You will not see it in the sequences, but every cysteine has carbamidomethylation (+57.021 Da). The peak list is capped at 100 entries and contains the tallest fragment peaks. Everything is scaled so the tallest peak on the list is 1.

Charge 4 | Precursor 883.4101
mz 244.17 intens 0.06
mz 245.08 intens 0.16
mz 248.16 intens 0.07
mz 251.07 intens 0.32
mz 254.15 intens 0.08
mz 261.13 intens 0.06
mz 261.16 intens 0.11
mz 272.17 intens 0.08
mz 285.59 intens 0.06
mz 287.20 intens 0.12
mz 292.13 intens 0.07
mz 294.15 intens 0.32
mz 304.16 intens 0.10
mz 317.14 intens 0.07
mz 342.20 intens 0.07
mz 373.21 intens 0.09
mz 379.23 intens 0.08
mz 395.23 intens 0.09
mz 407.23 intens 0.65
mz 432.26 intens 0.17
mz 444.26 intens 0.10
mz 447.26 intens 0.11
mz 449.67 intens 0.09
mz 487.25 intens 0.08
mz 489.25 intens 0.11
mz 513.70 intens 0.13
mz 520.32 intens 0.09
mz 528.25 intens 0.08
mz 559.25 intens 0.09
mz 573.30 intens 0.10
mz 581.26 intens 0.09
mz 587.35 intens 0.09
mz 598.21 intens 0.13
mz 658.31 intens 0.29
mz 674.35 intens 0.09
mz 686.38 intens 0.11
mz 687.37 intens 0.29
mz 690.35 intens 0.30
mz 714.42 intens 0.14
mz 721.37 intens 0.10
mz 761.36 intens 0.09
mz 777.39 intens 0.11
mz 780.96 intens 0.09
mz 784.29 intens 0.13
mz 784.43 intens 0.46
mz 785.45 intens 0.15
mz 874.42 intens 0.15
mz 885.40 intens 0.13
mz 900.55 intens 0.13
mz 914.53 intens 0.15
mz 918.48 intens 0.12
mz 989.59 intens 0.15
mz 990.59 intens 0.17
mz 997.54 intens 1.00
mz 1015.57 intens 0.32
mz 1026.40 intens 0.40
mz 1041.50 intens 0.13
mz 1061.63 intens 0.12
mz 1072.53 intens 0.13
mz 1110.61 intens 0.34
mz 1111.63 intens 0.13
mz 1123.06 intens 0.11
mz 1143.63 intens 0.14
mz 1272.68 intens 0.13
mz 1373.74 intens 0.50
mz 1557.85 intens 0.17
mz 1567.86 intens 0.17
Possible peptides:
1. DSHEEWNQMQSQEDEVAITEQDLELIKER with an M+1 precursor, probability 90%
Molecular formula: C147H229N41O58S
Protein: Syntaxin-12 (STX12, Q86Y82)
Residues: 156-184
Species: Homo sapiens
Interpreted peaks: 304.16 [y2], 432.26 [y3], 449.67 [b7^2], 513.70 [b8^2], 598.21 [b5], 687.37 [y11^2], 784.29 [b6], 900.55 [y7], 1015.57 [y8], 1026.40 [b8], 1123.06 [y19^2], 1143.63 [y9], 1272.68 [y10], 1373.74 [y11], 1557.85 [y13]

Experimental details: The origin of the sample is Homo sapiens. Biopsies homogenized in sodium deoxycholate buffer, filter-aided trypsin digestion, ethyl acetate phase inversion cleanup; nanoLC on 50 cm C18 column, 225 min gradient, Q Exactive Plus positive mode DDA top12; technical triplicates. Experimental condition: material: colon mucosa biopsy; clinical group: rheumatoid arthritis, gastrointestinal healthy; method: label-free LC-MS/MS, Q Exactive Plus, positive DDA. The fragmentation method was HCD.